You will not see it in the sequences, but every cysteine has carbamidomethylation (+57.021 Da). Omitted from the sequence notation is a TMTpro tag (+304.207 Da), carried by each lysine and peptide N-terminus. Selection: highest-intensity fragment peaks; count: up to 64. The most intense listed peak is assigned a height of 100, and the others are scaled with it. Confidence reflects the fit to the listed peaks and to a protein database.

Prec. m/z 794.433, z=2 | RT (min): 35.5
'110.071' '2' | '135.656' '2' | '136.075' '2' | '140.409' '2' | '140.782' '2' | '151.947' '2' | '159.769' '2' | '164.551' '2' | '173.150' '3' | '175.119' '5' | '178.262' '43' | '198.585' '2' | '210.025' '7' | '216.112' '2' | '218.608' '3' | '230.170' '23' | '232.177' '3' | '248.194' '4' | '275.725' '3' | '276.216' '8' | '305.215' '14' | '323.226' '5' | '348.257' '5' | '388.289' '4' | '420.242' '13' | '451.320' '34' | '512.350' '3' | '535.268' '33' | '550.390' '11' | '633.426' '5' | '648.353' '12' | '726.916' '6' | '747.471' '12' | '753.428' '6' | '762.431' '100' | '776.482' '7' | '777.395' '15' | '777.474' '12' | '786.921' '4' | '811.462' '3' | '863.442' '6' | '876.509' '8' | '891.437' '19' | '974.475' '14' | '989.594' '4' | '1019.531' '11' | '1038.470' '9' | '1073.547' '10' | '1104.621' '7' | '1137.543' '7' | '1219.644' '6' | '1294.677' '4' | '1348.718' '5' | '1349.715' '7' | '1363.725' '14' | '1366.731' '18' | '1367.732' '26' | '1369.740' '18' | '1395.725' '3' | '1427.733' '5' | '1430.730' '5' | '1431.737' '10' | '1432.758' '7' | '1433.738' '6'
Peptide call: DDIENM[Oxidation]VK
Match confidence: 0.99
Modifications: oxidation on M6
Molecular formula: C55[13C]14H116N12[15N]4O23S
Calculated monoisotopic mass: 1586.8471 Da
Share of listed intensity explained: 51%
Bond coverage: 7 of 7
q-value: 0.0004
Species: Mus musculus
Measured neutral mass: 1586.851 Da
Residues whose order the peaks leave open: none
Fragment ions: 451.320 y(1); 550.390 y(2); 811.462 y(4); 420.242 b(1); 535.268 b(2); 648.353 b(3); 777.395 b(4); 891.437 b(5); 1038.470 b(6); 1137.543 b(7); 633.426 y(3)-CH4SO; 747.471 y(4)-CH4SO; 876.509 y(5)-CH4SO; 989.594 y(6)-CH4SO; 1104.621 y(7)-CH4SO; 974.475 b(6)-CH4SO; 1073.547 b(7)-CH4SO; 863.442 a(5); 762.431 precursor-CH4SO++; 305.215 tag ion

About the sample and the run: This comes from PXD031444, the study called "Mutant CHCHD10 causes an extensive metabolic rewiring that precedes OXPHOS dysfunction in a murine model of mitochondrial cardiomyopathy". Species: Mus musculus. Recorded for this sample: material: heart. Cleaved with trypsin. Acquisition details: instrument Orbitrap Fusion Lumos, fragmentation HCD.